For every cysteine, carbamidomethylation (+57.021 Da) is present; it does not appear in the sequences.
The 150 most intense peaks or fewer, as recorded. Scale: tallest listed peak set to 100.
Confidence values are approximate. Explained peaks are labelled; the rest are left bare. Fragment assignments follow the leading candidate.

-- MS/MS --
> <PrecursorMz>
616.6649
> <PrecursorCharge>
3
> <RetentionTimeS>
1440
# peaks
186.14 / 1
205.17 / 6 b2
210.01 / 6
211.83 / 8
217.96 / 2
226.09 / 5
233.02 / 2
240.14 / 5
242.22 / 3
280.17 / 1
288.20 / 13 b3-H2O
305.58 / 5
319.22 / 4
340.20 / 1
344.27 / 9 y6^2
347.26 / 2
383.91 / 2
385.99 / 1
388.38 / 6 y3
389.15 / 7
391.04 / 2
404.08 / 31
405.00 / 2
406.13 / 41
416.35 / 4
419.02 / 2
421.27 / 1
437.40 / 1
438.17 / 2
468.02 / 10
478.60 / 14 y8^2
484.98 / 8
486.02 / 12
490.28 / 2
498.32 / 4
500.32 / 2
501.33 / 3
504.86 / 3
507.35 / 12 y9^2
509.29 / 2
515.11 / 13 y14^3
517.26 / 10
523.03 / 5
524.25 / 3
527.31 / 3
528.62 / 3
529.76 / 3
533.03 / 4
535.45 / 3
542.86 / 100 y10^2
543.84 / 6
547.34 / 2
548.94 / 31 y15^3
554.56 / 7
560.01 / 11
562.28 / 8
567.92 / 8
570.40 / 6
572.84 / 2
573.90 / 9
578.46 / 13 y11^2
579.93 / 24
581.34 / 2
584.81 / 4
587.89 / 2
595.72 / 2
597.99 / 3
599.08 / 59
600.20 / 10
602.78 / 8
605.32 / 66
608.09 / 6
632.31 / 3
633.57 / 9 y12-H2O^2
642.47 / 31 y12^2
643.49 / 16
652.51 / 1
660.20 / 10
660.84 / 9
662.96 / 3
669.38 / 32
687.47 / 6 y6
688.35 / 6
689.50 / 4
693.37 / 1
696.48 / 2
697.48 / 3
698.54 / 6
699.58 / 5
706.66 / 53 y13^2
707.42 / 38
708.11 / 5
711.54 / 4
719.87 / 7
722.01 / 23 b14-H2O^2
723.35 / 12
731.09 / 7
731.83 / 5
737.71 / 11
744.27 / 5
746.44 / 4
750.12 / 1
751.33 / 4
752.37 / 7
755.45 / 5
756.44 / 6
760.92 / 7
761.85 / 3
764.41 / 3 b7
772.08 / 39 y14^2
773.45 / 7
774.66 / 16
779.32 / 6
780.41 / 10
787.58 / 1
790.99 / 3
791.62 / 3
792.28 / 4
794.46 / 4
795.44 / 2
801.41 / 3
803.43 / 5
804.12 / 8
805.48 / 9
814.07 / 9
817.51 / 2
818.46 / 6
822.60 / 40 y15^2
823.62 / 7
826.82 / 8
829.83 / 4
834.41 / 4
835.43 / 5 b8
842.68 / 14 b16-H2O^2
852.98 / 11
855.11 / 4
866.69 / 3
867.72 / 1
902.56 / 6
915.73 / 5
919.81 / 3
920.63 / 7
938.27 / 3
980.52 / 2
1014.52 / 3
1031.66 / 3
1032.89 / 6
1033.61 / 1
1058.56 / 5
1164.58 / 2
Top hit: GFTMQQAAGLRPSDLKK
Confidence: 99%
Explained intensity: 33%
Bond coverage: 10 of 16
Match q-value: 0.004
Source protein: Retinaldehyde-binding protein 1 (Rlbp1, A6JC48)
Protein's organism: Rattus norvegicus

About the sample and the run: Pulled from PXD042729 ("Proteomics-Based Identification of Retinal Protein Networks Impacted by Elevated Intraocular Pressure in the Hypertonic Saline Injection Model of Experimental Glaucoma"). Source species: Rattus norvegicus. Recorded for this sample: strain: Brown Norway; material: retina; health: ocular hypertension; treatment: hypertonic saline episcleral vein injection; time: 3 weeks after ocular hypertension. Proteins were subjected to digestion with trypsin. The mass spectrometer used for acquisition was LTQ Orbitrap Velos. Fragments were measured at unit resolution, so match them within 0.5 m/z.